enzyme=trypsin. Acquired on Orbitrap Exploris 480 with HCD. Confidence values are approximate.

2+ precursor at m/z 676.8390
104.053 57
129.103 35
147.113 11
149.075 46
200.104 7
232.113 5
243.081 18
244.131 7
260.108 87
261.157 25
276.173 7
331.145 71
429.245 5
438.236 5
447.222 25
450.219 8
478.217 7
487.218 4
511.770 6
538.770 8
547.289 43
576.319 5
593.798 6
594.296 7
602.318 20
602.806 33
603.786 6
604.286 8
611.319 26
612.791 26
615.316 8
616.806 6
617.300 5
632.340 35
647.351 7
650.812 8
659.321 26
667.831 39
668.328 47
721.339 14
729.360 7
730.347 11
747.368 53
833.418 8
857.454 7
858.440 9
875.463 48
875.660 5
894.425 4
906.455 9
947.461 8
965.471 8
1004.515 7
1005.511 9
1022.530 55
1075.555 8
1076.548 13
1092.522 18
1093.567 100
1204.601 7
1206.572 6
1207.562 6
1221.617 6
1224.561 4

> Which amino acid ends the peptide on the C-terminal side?
Lysine, i.e. K.

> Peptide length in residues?
Its length is 12 residues.

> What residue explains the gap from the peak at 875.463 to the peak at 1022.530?
A gap of 147.067 fits phenylalanine (F), residue mass 147.068.

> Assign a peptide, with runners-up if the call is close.
MQAFKDGKGENK, probability 99%

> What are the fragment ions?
[(147.113, "y(1)"), (261.157, "y(2)"), (447.222, "y(4)"), (632.340, "y(6)"), (747.368, "y(7)"), (875.463, "y(8)"), (438.236, "y(8)++"), (1022.530, "y(9)"), (511.770, "y(9)++"), (1093.567, "y(10)"), (547.289, "y(10)++"), (611.319, "y(11)++"), (260.108, "b(2)"), (331.145, "b(3)"), (478.217, "b(4)"), (721.339, "b(6)"), (906.455, "b(8)"), (1092.522, "b(10)"), (1206.572, "b(11)"), (603.786, "b(11)++"), (129.103, "y(1)-H2O"), (244.131, "y(2)-NH3"), (615.316, "y(6)-NH3"), (729.360, "y(7)-H2O"), (730.347, "y(7)-NH3"), (857.454, "y(8)-H2O"), (858.440, "y(8)-NH3"), (1004.515, "y(9)-H2O"), (1005.511, "y(9)-NH3"), (1075.555, "y(10)-H2O"), (1076.548, "y(10)-NH3"), (538.770, "y(10)-NH3++"), (1204.601, "y(11)-NH3"), (602.318, "y(11)-H2O++"), (602.806, "y(11)-NH3++"), (243.081, "b(2)-NH3"), (232.113, "a(2)"), (450.219, "a(4)"), (667.831, "precursor-H2O++"), (668.328, "precursor-NH3++"), (200.104, "QA internal"), (276.173, "FK internal"), (429.245, "KDGK internal"), (104.053, "imm M"), (604.286, "b(11)++ 13C")]

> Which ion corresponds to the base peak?
For m/z 1093.567, the assignment is y(10): the last 10 residues (AFKDGKGENK), charge 1+.

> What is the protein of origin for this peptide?
Cytochrome C (C3Y92_17290, A0A4P6HNS2, Solidesulfovibrio carbinolicus), residues 56 to 67.

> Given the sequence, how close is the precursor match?
The calculated m/z equals 676.8350; accordingly, the error equals +5.9 ppm.

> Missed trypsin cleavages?
n = 2; after K5 and K8.